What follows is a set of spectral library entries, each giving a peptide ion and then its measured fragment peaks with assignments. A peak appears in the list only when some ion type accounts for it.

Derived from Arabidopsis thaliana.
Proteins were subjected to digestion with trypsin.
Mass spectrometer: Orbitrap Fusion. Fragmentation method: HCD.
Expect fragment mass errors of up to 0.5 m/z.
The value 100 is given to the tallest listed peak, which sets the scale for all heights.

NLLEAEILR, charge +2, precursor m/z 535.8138
200.3 30 a(2)
228.1 32 b(2)
271.2 4 y(2)-17
288.2 5 y(2)
323.2 3 b(3)-18
324.3 4 b(3)-17
341.2 18 b(3)
384.2 2 y(3)-17
401.3 9 y(3)
530.3 10 y(4)
531.4 2 y(4) isotope
601.4 42 y(5)
602.5 13 y(5) isotope
712.4 8 y(6)-18
730.4 77 y(6)
731.5 42 y(6) isotope
843.5 100 y(7)
Reliability: confident

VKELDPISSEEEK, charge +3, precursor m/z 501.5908
228.1 6 b(2)
258.2 8 y(2)-18
341.9 12 b(6)^2+
405.2 9 y(3)
470.3 15 b(4)
471.2 4 b(4) isotope
534.4 8 y(4)
567.3 13 b(5)-18
585.4 27 b(5)
586.4 12 b(5) isotope
621.4 18 y(5)
622.3 7 y(5) isotope
682.3 15 b(6)
708.3 100 y(6)
709.2 42 y(6) isotope
795.4 3 b(7)
821.4 6 y(7)
Reliability: confident

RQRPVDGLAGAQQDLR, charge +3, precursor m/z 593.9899
257.1 8 a(2)
285.1 19 b(2)
288.2 91 y(2)
376.7 40 b(6)^2+
429.8 5 y(8)^2+
525.7 5 b(10)^2+
531.4 6 y(4)
561.4 6 b(11)^2+
625.4 22 b(12)^2+
689.6 7 b(13)^2+
730.5 6 y(6)
746.9 100 b(14)^2+
752.3 9 b(6)
787.4 7 y(7)
858.5 5 y(8)
1028.5 42 y(10)
1143.6 6 y(11)
Reliability: confident

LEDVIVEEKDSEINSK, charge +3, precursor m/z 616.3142
215.2 100 a(2)
225.1 14 b(2)-18
234.1 10 y(2)
243.2 33 b(2)
340.2 15 b(3)-18
348.2 10 y(3)
358.2 22 b(3)
457.3 11 b(4)
461.3 9 y(4)
525.3 6 y(9)^2+
580.8 8 y(10)-18^2+
590.2 13 y(5) or y(10)^2+
639.4 23 y(11)^2+
677.3 11 y(6)
695.8 21 y(12)^2+
792.4 16 y(7)
803.1 51 y(14)^2+
867.3 10 y(15)^2+
920.4 11 y(8)
921.5 8 y(8) isotope
1049.5 12 y(9)
1050.4 10 y(9) isotope
1178.5 18 y(10)
1179.5 15 y(10) isotope
1277.6 15 y(11)
Reliability: confident

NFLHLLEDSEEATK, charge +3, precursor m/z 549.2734
234.1 100 a(2)
248.2 28 y(2)
319.3 18 y(3)
448.3 38 y(4)
512.4 26 b(4)
577.4 31 y(5)
600.0 20 b(10)^2+
608.5 24 b(5)-17
625.4 17 b(5)
664.2 80 y(6)
738.4 18 b(6)
779.5 55 y(7)
908.5 52 y(8)
1021.5 35 y(9)
1134.6 20 y(10)
Reliability: confident

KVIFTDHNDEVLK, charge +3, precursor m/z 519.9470
211.1 22 b(2)-17
228.1 14 b(2)
260.1 28 y(2)
359.1 15 y(3) or y(6)^2+
427.7 21 y(7)^2+
488.1 30 y(4) or b(4)
526.9 13 b(9)-18^2+ or y(9)-18^2+
535.7 36 y(9)^2+ or b(9)^2+
600.4 34 b(10)^2+
609.3 53 y(10)^2+
666.1 100 y(11)^2+
704.5 11 b(6)
715.6 45 y(12)^2+
717.5 26 y(6)
854.5 19 y(7)
969.5 13 y(8)
1070.5 24 y(9) or b(9)
1217.6 12 y(10)
Reliability: confident